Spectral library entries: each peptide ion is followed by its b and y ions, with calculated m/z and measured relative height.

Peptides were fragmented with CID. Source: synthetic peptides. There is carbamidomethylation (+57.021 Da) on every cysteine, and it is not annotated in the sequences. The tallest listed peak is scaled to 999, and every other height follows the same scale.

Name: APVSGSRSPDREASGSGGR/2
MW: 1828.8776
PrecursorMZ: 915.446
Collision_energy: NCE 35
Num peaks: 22
412.219 11 b5
520.247 18 y6
591.284 120 y7
620.307 15 b12^2
655.352 53 b7
655.826 40 b13^2
720.327 117 y8
742.384 32 b8
771.369 17 b16^2
781.867 24 y16^2
799.880 11 b17^2
828.390 999 b18^2
839.437 80 b9
876.428 913 y9
879.927 270 y18^2
954.464 728 b10
991.455 14 y10
1088.508 12 y11
1110.565 39 b11
1175.540 34 y12
1239.608 29 b12
1655.773 11 b18

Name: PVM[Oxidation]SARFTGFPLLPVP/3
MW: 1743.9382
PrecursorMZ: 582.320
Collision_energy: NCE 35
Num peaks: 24
197.128 18 b2
215.139 7 y2
312.192 62 y3
344.164 1 b3
425.276 7 y4
431.196 11 b4
453.729 7 b8^2
538.360 13 y5
555.774 19 b10^2
635.413 1 y6
657.882 2 y12^2
660.842 38 b12^2
701.398 3 y13^2
717.384 648 b13^2
765.911 40 b14^2
782.481 2 y7
805.403 9 b7
815.445 999 b15^2
839.503 90 y8
906.450 3 b8
963.472 1 b9
1110.540 15 b10
1320.677 2 b12
1433.761 2 b13

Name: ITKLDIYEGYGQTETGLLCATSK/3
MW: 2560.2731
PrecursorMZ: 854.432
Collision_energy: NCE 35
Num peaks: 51
286.176 15 b5^2
335.193 240 y3
340.176 45 y6^2
343.234 182 b3
406.230 270 y4
424.250 297 b7^2
425.229 81 y8^2
456.318 109 b4
517.282 116 b9^2
540.274 81 y10^2
566.260 732 y5
571.345 278 b5
590.798 79 y11^2
627.324 137 b11^2
679.344 604 y6
683.338 160 y13^2
684.429 482 b6
691.354 324 b12^2
764.869 149 y14^2
792.428 507 y7
793.380 576 y15^2
806.399 589 b14^2
847.492 136 b7
849.450 133 y8
857.901 13 y16^2
885.433 226 b16^2
939.433 500 y17^2
941.975 107 b17^2
950.498 999 y9
976.535 401 b8
998.517 474 b18^2
1033.556 197 b9
1053.488 100 y19^2
1078.533 188 b19^2
1079.540 552 y10
1110.031 84 y20^2
1114.051 267 b20^2
1164.575 214 b21^2
1180.588 416 y11
1196.620 301 b10
1224.602 118 y22^2
1253.641 140 b11
1308.646 72 y12
1365.668 260 y13
1381.700 134 b12
1482.747 79 b13
1528.731 9 y14
1585.753 12 y15
1611.790 30 b14
1714.795 5 y16
1769.859 6 b16

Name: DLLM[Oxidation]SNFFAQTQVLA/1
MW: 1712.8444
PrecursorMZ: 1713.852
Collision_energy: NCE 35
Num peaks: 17
576.270 3 b5
730.409 21 y7
837.381 48 b7
877.478 36 y8
984.450 70 b8
1024.546 30 y9
1055.487 98 b9
1138.589 12 y10
1183.545 170 b10
1225.621 14 y11
1284.593 195 b11
1372.657 27 y12
1412.651 220 b12
1485.741 35 y13
1511.720 999 b13
1598.825 6 y14
1624.804 757 b14

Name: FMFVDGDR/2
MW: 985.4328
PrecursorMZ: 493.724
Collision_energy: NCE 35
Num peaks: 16
175.119 46 y1
279.116 363 b2
281.135 3 y5^2
290.146 11 y2
347.167 57 y3
354.669 63 y6^2
420.189 44 y7^2
426.185 205 b3
462.194 352 y4
525.253 134 b4
561.263 269 y5
640.280 32 b5
697.301 7 b6
708.331 999 y6
812.328 20 b7
839.372 46 y7

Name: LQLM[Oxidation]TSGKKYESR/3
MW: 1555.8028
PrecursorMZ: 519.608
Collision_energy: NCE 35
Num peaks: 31
175.119 24 y1
196.100 1 y3^2
242.150 80 b2
262.151 47 y2
341.680 17 y5^2
355.234 17 b3
391.194 10 y3
405.727 17 y6^2
434.238 19 y7^2
438.236 8 b8^2
477.754 19 y8^2
502.269 93 b4
502.284 93 b9^2
528.278 27 y9^2
554.257 31 y4
583.816 9 b10^2
601.795 132 y10^2
603.317 20 b5
648.337 52 b11^2
658.337 999 y11^2
682.352 25 y5
690.349 28 b6
722.367 114 y12^2
747.371 6 b7
810.447 3 y6
867.468 6 y7
875.466 5 b8
954.500 1 y8
1003.560 1 b9
1055.548 9 y9
1166.624 1 b10

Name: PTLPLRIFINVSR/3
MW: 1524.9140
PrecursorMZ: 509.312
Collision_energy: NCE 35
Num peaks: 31
175.119 4 y1
181.113 53 y3^2
199.108 47 b2
262.151 8 y2
312.192 23 b3
339.719 13 b6^2
361.219 5 y3
368.211 2 y6^2
396.261 9 b7^2
409.245 10 b4
424.753 2 y7^2
469.795 17 b8^2
475.262 34 y4
502.804 40 y8^2
522.329 2 b5
526.337 9 b9^2
559.346 19 y9^2
583.358 13 b10^2
588.346 32 y5
607.872 999 y10^2
632.892 12 b11^2
664.414 723 y11^2
678.430 10 b6
714.938 388 y12^2
735.415 9 y6
791.514 9 b7
848.499 5 y7
938.582 5 b8
1004.600 1 y8
1051.666 1 b9
1165.709 1 b10

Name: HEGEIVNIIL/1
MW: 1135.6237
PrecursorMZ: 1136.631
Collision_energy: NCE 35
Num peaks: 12
358.270 4 y3
453.173 46 b4
472.313 2 y4
566.257 101 b5
571.381 8 y5
665.325 160 b6
684.465 4 y6
779.368 185 b7
813.508 3 y7
892.452 851 b8
999.572 8 y9
1005.536 999 b9

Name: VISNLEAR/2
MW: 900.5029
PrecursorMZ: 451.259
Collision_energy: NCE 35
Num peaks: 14
175.119 55 y1
213.160 248 b2
246.156 43 y2
300.192 32 b3
345.182 22 y6^2
375.199 109 y3
401.725 30 y7^2
488.283 35 y4
527.319 53 b5
602.326 104 y5
656.361 20 b6
689.358 999 y6
727.398 66 b7
802.442 17 y7

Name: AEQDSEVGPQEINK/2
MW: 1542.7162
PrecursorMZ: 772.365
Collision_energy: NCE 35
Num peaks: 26
261.156 48 y2
329.146 16 b3
374.240 55 y3
444.173 43 b4
503.282 70 y4
507.267 5 y9^2
531.205 39 b5
608.296 2 y11^2
631.341 38 y5
660.247 131 b6
672.326 211 y12^2
728.394 275 y6
736.847 8 y13^2
759.316 417 b7
785.415 999 y7
816.337 139 b8
884.484 334 y8
913.390 5 b9
1013.526 101 y9
1041.448 57 b10
1100.558 101 y10
1170.491 99 b11
1215.585 80 y11
1283.575 137 b12
1343.644 12 y12
1397.618 72 b13

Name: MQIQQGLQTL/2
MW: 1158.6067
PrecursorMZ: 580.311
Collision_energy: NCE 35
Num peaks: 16
233.150 365 y2
260.106 306 b2
361.208 535 y3
373.190 609 b3
474.292 151 y4
501.249 858 b4
531.314 404 y5
629.308 349 b5
659.372 506 y6
686.329 103 b6
787.431 999 y7
799.413 705 b7
900.515 106 y8
927.472 645 b8
1028.519 130 b9
1028.573 130 y9

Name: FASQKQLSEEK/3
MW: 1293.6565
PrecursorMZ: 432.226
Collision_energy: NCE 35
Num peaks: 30
147.113 4 y1
203.103 1 y3^2
219.113 126 b2
246.619 4 y4^2
276.155 63 y2
281.653 5 b5^2
303.161 10 y5^2
306.145 8 b3
345.682 17 b6^2
367.190 14 y6^2
402.224 30 b7^2
405.198 11 y3
431.237 1 y7^2
434.203 1 b4
445.740 5 b8^2
492.230 104 y4
495.267 17 y8^2
510.261 15 b9^2
538.783 999 y9^2
562.298 17 b5
574.301 242 y10^2
574.783 242 b10^2
605.314 51 y5
690.357 15 b6
733.373 14 y6
803.441 3 b7
861.468 5 y7
890.473 1 b8
989.526 1 y8
1019.516 1 b9

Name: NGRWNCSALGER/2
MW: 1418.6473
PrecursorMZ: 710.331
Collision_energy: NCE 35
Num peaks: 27
304.162 80 y2
328.173 211 b3
361.183 243 y3
394.666 40 b6^2
438.182 129 b7^2
473.701 80 b8^2
474.267 270 y4
514.252 153 b4
530.243 50 b9^2
545.304 323 y5
546.748 312 y9^2
558.754 120 b10^2
623.275 317 b11^2
624.799 222 y10^2
628.295 340 b5
632.336 490 y6
653.309 492 y11^2
788.326 152 b6
792.367 514 y7
875.358 201 b7
906.410 522 y8
946.395 425 b8
1059.479 664 b9
1092.489 999 y9
1116.500 172 b10
1245.543 827 b11
1248.590 22 y10